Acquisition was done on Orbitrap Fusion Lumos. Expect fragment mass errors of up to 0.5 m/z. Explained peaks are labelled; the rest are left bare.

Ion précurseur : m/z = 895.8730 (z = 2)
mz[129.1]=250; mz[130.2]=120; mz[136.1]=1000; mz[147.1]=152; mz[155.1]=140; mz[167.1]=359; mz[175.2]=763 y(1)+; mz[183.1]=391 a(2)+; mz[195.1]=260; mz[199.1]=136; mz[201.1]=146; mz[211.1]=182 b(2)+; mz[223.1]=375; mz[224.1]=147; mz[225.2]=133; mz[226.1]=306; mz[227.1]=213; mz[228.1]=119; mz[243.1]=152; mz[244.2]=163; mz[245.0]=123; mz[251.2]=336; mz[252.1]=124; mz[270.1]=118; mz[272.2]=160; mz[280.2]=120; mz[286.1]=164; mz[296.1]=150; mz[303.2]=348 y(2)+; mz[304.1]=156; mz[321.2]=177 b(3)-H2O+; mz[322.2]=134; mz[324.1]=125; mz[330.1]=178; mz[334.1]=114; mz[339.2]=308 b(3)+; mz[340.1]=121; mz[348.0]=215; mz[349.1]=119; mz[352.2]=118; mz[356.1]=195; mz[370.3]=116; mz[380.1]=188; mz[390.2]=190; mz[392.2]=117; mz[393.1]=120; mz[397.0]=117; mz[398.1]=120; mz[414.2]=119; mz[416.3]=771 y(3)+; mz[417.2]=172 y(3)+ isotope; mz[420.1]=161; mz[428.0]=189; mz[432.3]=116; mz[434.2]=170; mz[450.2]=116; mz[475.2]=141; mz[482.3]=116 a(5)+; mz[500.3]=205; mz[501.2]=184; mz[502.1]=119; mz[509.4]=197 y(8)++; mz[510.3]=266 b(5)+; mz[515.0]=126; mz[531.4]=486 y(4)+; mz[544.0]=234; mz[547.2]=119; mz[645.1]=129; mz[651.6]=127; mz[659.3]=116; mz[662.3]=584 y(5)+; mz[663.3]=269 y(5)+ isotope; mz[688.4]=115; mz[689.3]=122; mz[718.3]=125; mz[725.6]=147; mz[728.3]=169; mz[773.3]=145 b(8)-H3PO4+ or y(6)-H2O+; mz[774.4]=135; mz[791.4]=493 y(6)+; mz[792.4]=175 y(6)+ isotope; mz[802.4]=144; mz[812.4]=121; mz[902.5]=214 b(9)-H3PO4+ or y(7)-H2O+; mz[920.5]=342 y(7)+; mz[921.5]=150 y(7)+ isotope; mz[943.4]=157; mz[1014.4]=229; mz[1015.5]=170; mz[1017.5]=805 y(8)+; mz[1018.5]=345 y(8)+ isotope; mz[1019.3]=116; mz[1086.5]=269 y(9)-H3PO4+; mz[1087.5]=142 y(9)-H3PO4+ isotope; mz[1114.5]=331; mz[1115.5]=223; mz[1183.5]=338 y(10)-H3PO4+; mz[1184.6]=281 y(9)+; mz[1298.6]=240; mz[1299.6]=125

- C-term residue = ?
  R, arginine.

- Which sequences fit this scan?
  [-17.0265]-QVQNGPS[+79.9663]PEEMDIQR
ID confidence: 99%
Other candidates: nothing close

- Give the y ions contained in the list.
  y1, y2, y3, y4, y5, y6, y7, y8 and y9.

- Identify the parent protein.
  Ena/VASP-like protein (Evl, P70429), residues 124 to 138.

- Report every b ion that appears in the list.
  b2, b3 and b5.